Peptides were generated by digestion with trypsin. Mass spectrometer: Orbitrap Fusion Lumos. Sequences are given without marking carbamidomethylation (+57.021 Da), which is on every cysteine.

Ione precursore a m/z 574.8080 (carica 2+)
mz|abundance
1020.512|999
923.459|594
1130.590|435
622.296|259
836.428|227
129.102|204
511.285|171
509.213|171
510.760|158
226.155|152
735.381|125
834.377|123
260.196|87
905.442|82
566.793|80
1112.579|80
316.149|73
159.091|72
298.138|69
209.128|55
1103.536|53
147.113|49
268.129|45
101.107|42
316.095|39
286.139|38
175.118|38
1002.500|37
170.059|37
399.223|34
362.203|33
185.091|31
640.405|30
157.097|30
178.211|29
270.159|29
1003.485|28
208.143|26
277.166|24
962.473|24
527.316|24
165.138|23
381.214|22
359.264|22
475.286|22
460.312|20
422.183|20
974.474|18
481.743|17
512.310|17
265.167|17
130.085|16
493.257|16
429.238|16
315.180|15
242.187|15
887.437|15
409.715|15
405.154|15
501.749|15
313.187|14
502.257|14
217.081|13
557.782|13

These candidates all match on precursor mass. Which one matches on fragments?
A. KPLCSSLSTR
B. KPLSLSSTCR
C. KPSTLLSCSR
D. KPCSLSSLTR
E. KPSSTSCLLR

Candidate C: KPSTLLSCSR.

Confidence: 99%
Identified fragments: 101.107 a_1, 157.097 int PS-CO, 175.118 y_1, 185.091 int PS, 208.143 b_2-H2O, 209.128 b_2-NH3, 226.155 b_2, 268.129 int PST-H2O, 286.139 int PST, 313.187 b_3, 399.223 int PSTL, 405.154 y_3-NH3, 409.715 y_7-H2O(2+), 422.183 y_3, 509.213 y_4, 510.760 y_9(2+), 512.310 int PSTLL, 527.316 b_5, 622.296 y_5, 640.405 b_6, 735.381 y_6, 836.428 y_7, 905.442 y_8-H2O, 923.459 y_8, 1002.500 y_9-H2O, 1003.485 y_9-NH3, 1020.512 y_9